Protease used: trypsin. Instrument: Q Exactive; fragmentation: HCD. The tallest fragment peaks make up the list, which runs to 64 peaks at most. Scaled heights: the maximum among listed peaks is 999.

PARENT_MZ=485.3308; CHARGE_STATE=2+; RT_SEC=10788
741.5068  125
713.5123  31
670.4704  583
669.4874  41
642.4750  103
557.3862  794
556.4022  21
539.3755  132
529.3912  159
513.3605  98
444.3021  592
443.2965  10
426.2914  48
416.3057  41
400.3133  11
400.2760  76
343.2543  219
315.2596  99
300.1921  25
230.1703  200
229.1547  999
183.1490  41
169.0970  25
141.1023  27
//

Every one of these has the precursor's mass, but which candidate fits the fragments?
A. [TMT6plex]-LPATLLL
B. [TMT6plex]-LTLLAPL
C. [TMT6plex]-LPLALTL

B

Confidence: 90%
Interpreted peaks:
m/z 229.1547: y2
m/z 557.3862: b3
m/z 444.3021: b2
m/z 670.4704: b4
m/z 343.2543: b1
m/z 230.1703: tag ion
m/z 529.3912: a3
m/z 539.3755: b3-H2O
m/z 741.5068: b5
m/z 642.4750: a4
m/z 315.2596: a1
m/z 426.2914: b2-H2O
m/z 416.3057: a2
m/z 713.5123: a5
m/z 141.1023: int(AP-CO)
m/z 169.0970: int(AP)
m/z 300.1921: y3